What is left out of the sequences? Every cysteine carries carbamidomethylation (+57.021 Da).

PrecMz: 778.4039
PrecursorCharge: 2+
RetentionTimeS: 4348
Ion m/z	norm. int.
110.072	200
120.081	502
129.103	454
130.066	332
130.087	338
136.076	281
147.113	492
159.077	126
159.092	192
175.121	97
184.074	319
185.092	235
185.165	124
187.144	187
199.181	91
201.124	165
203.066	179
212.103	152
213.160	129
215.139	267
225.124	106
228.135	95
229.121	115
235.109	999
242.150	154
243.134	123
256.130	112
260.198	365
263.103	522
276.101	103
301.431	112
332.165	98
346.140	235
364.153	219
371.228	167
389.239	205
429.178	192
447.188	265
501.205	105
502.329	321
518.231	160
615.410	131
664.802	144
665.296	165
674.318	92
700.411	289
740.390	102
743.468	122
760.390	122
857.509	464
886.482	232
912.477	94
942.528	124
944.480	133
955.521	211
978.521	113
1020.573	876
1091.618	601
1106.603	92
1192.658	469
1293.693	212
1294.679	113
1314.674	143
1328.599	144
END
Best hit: DFTTAYNQILELK
How sure: 0.99
Modified residues: none | Matched intensity: 61% | Cleavages seen: 11 of 12 | Protein's organism: Danio rerio | Measured neutral mass: 1554.793 Da | Stretches of unproven order: D1-F2
Fragment ions: 120.08 -> F immonium | 129.10 -> y1-H2O | 130.09 -> y1-NH3 | 136.08 -> Y immonium | 147.11 -> y1 | 215.14 -> int(LE-CO) | 225.12 -> int(LE-H2O) | 235.11 -> a2 | 242.15 -> int(QI) | 243.13 -> int(LE) | 260.20 -> y2 | 263.10 -> b2 | 346.14 -> b3-H2O | 364.15 -> b3 | 371.23 -> y3-H2O | 389.24 -> y3 | 447.19 -> b4-H2O | 502.33 -> y4 | 518.23 -> b5-H2O | 615.41 -> y5 | 743.47 -> y6 | 857.51 -> y7 | 1020.57 -> y8 | 1091.62 -> y9 | 1192.66 -> y10 | 1293.69 -> y11

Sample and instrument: The sample is from Danio rerio. Experimental condition: material: gastrointestinal tract. The digesting enzyme was trypsin. Which instrument and fragmentation? Q Exactive HF and HCD.